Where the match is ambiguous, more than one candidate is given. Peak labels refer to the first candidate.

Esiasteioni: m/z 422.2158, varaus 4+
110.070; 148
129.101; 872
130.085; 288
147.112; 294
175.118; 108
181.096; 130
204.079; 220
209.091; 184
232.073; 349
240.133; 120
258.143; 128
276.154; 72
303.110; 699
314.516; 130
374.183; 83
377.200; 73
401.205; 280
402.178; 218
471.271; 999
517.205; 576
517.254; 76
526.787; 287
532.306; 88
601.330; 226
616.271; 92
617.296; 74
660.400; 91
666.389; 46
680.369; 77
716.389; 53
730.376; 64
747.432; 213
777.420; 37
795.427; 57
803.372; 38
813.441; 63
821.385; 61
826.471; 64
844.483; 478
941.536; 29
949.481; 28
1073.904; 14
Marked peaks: y1 at 147.112, y2 at 276.154, y4 at 532.306, y5 at 660.400, y6 at 747.432, y7 at 844.483, y8 at 941.536, y8++ at 471.271, y8+++ at 314.516, b2 at 232.073, b3 at 303.110, b4 at 402.178, b5 at 517.205, b6 at 616.271, y1-H2O at 129.101, y1-NH3 at 130.085, y2-H2O at 258.143, y7-H2O at 826.471, y9-H2O++ at 526.787, a2 at 204.079, a4 at 374.183, internal-PPSKQK at 666.389
Ranking:
- C(cam)AAVDVEPPSKQKEK [99%]
Modified residues: carbamidomethylation on C1 | Molecular formula: C71H120N20O25S | Error: -6.7 ppm | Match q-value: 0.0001 | Taxon: Homo sapiens | Observed mass: 1684.834 Da | Residues whose order the peaks leave open: C1-A2, Q12-K13

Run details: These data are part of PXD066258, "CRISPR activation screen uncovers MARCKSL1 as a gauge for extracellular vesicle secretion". Sample source (organism): Homo sapiens. The proteins had been digested by trypsin. Fragmentation was done with HCD.